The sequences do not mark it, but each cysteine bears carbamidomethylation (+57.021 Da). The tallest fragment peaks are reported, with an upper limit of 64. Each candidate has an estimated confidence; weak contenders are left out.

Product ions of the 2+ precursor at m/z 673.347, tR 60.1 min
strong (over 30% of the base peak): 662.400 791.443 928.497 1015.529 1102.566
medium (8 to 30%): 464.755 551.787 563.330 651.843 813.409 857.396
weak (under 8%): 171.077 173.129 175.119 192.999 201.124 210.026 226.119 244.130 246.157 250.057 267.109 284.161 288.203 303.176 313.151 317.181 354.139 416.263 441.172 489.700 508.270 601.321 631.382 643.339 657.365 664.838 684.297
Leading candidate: (carb)-TVSSHEVFLQR (prob. 90%)
Molecular formula: C58H92N18O19
Monoisotopic mass: 1344.6786 Da
Backbone bonds with an ion: 10 of 10
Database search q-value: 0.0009
Organism: Homo sapiens
Order not shown by the fragments: none
Labelled peaks:
y1	175.12
y2	303.18
y3	416.26
y4	563.33
y5	662.40
y6	791.44
y7	928.50
y7++	464.76
y8	1015.53
y8++	508.27
y9	1102.57
y9++	551.79
y10++	601.32
b2	244.13
b6	684.30
b2-H2O	226.12
b3-H2O	313.15
prec-NH3++	664.84
int. HE	267.11
int. SHE	354.14
int. SSHE	441.17

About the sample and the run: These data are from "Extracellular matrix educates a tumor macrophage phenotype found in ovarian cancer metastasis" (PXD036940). Derived from Homo sapiens. The study asks whether the tumor extracellular matrix directly educates tumor-associated macrophage phenotypes in ovarian cancer omental metastasis. Patient metastatic tissues were decellularized, and their ECM composition was profiled by ECM-focused proteomics; these profiles were grouped into ECM composition groups and related to disease score and immune cell counts. Monocytes were then cultured on the decellularized tissues. Conditions of this sample: clinical group: ovarian cancer metastasis; extract: ECM enrichment, urea solubilization, trypsin digest. The protease here was trypsin. Acquisition was done on Q Exactive.